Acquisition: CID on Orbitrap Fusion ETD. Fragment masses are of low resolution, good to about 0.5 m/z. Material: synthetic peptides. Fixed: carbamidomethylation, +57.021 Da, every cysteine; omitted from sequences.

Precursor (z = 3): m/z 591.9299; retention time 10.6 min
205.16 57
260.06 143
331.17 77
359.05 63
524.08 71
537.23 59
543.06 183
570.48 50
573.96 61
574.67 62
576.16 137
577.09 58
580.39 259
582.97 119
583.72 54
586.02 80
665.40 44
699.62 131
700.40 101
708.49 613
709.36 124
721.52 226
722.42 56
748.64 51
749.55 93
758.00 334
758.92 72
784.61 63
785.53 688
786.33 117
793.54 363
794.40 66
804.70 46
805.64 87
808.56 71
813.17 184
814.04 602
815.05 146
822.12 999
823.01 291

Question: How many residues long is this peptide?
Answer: 16 residues.

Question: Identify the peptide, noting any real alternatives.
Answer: MGAVSCRQGQHTQQGE
Match probability: 0.99

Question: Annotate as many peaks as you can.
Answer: 205.16 is y2, 260.06 is b3, 331.17 is a4, 359.05 is b4, 543.06 is b15+++, 586.02 is prec-H2O+++, 708.49 is y12++, 721.52 is b13++, 758.00 is y13++, 785.53 is b14++, 793.54 is y14++, 814.04 is b15++, 822.12 is y15++

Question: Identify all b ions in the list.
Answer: b3, b4, b13, b14 and b15.

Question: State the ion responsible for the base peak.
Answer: m/z 822.12 is due to y15++, that is, the last 15 residues (GAVSCRQGQHTQQGE), charge 2+.